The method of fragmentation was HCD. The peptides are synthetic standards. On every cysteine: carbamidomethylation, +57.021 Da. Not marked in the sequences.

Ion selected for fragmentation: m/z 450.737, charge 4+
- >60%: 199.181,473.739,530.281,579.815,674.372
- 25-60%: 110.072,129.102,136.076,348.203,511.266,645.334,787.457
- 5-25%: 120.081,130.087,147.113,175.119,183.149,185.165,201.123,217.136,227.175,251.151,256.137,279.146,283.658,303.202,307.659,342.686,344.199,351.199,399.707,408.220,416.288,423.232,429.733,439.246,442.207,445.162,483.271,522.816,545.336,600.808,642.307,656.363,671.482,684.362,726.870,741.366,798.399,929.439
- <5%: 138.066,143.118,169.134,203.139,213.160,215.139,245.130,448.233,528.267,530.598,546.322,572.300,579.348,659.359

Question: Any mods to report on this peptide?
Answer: No, nothing to report.

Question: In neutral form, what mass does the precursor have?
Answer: 1798.919 Da, which is the difference m/z − 1.00728 multiplied by 4.

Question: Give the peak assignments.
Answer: y1 +R at 175.119 | y3 +LC at 448.233 | y5²⁺ +PR at 351.199 | y6²⁺ +N at 408.220 | y7²⁺ +M at 473.739 | y8²⁺ +I at 530.281 | y9²⁺ +V at 579.815 | y10²⁺ +M at 645.334 | y11²⁺ +Y at 726.870 | y12³⁺ +H at 530.598 | b3 +PLH at 348.203 | b4 +Y at 511.266 | b4²⁺ at 256.137 | b5 +M at 642.307 | b6 +V at 741.366 | y5-NH3 at 684.362 | y5-NH3²⁺ at 342.686 | y6-NH3 at 798.399 | y6-NH3²⁺ at 399.707 | y7-NH3 at 929.439 | a2 at 183.149 | a4 at 483.271 | int VI-CO at 185.165 | int VI at 213.160 | int IM-CO at 217.136 | int IM at 245.130 | int LH at 251.151 | int MVI at 344.199 | imm. H at 110.072 | imm. Y at 136.076

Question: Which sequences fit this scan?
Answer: PLHYMVIMNPRLCR (0.99)

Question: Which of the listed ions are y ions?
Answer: y1, y3, y5, y6, y7, y8, y9, y10, y11 and y12.

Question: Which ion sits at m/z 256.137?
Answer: m/z 256.137 corresponds to b4²⁺, i.e. the first 4 residues (PLHY), charge 2+.